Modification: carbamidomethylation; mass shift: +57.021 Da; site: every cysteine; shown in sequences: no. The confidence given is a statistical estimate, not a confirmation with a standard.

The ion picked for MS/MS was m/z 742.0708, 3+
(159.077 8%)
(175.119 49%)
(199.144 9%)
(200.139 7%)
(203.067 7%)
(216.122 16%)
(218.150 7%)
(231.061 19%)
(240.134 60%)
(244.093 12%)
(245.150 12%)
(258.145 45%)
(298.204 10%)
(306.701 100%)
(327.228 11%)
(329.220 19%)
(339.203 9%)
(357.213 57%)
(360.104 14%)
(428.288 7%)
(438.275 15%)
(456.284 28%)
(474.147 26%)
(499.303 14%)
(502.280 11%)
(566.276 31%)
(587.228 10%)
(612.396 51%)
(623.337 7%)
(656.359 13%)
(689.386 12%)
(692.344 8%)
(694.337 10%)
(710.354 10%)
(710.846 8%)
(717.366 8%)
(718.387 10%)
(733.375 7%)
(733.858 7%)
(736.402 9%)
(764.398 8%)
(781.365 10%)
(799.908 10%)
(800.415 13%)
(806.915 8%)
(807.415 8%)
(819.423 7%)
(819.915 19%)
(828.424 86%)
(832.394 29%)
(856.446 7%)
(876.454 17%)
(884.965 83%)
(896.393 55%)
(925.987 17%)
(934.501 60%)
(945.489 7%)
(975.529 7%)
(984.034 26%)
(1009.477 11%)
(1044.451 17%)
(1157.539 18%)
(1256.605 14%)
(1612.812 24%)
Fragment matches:
  159.077 b2
  175.119 y1
  199.144 int. VV
  240.134 b3-H2O
  258.145 b3
  306.701 y5^2
  329.220 a4
  339.203 b4-H2O
  357.213 b4
  428.288 a5
  438.275 b5-H2O
  456.284 b5
  612.396 y5
  656.359 y18^3
  689.386 y19^3
  718.387 y20^3
  736.402 parent-NH3^3
  764.398 y13^2
  799.908 y14^2
  800.415 y14^2+i
  806.915 b16^2
  807.415 b16^2+i
  819.423 y15-H2O^2
  819.915 y15-NH3^2
  828.424 y15^2
  876.454 y16-NH3^2
  884.965 y16^2
  925.987 y17-NH3^2
  934.501 y17^2
  945.489 y8
  975.529 y18-NH3^2
  984.034 y18^2
  1612.812 b16
What it could be:
1. ASVVVIGATNRPNSMDPALRR | 0.99
Modifications: none | Formula: C93H162N32O29S | Explained intensity: 67% | Bonds covered: 11 of 20 | Neutral mass: 2223.191 Da

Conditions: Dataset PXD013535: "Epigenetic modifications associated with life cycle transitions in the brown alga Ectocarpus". The sample is from Ectocarpus siliculosus. Conditions of this sample: strain: Ec32; material: histones from isolated nuclei; extract: acid-extracted histones, SDS-PAGE gel band, protease digest. Cleavage enzyme: trypsin. Instrument: Q Exactive HF-X (fragmentation by HCD).